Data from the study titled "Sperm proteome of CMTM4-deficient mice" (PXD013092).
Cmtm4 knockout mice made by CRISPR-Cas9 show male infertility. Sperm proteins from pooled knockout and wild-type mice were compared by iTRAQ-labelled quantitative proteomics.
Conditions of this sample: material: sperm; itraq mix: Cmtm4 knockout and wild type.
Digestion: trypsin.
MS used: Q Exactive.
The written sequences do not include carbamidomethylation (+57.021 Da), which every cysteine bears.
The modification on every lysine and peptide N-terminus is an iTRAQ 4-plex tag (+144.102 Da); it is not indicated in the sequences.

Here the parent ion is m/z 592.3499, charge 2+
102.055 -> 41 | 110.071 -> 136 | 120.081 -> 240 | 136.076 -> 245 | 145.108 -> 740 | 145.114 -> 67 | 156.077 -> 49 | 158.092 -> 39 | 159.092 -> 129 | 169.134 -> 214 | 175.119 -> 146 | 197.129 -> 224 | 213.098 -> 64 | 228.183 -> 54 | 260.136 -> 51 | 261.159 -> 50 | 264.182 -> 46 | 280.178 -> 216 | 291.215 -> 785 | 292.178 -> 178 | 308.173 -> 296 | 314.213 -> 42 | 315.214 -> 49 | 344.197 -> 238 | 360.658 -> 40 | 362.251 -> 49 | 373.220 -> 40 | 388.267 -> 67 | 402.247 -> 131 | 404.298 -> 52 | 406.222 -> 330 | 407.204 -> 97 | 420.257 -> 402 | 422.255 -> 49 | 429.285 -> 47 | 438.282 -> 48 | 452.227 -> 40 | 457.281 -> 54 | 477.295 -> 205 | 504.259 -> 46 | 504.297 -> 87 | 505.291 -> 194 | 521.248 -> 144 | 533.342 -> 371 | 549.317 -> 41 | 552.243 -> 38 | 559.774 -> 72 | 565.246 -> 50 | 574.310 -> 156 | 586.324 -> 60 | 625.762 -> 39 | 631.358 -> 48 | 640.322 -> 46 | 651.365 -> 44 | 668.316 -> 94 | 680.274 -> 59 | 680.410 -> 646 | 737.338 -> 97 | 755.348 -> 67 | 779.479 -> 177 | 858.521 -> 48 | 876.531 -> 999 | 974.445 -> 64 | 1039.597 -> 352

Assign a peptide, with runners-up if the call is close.
YPVFLEK - 99%

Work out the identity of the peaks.
876.531 -> y6, 291.215 -> y1, 145.108 -> tag ion, 680.410 -> y4, 420.257 -> y2, 533.342 -> y3, 308.173 -> b1, 136.076 -> Imm-Y, 120.081 -> Imm-F, 344.197 -> int. PVF, 197.129 -> int. PV, 280.178 -> a1, 169.134 -> int. PV-CO, 779.479 -> y5, 402.247 -> y2-H2O, 504.297 -> b3, 586.324 -> int. PVFLE, 457.281 -> int. PVFL, 261.159 -> int. FL, 858.521 -> y6-H2O, 651.365 -> b4, 102.055 -> Imm-E